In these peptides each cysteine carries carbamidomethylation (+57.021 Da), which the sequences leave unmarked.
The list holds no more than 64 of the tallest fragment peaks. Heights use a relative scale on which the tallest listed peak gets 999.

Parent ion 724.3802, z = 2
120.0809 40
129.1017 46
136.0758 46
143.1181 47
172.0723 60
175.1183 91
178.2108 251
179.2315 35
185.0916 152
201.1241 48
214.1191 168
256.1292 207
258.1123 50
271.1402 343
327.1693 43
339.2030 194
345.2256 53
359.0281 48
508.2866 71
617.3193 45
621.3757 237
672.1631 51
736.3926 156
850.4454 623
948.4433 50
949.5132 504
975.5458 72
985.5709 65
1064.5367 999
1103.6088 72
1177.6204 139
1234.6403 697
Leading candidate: VNGLDVNDIYGLR, very strong
Chemical formula: C63H102N18O21
Bonds covered: 10 of 12
Protein's organism: Trichoplusia ni
Order taken from the database: V1-N2, G11-L12
Annotated peaks:
120.0809 40 ?
129.1017 46 ?
136.0758 46 Imm-Y
143.1181 47 ?
172.0723 60 internal-NG
175.1183 91 y1
178.2108 251 ?
179.2315 35 ?
185.0916 152 ?
201.1241 48 ?
214.1191 168 b2
256.1292 207 ?
258.1123 50 ?
271.1402 343 b3
327.1693 43 ?
339.2030 194 ?
345.2256 53 y3
359.0281 48 ?
508.2866 71 y4
617.3193 45 ?
621.3757 237 y5
672.1631 51 ?
736.3926 156 y6
850.4454 623 y7
948.4433 50 ?
949.5132 504 y8
975.5458 72 ?
985.5709 65 ?
1064.5367 999 y9
1103.6088 72 ?
1177.6204 139 y10
1234.6403 697 y11

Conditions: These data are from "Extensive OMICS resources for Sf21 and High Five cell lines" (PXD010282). Organisms in this study: Spodoptera frugiperda and Trichoplusia ni. Sample details: strain: High Five; material: cells; extract: tryptic peptides, high pH reversed-phase prefractionated; method: MaxQuant Andromeda peak list, HCD FTMS. The enzyme used for digestion was trypsin. Multiply charged fragments may be listed at their singly charged m/z, since the data were charge-deconvoluted.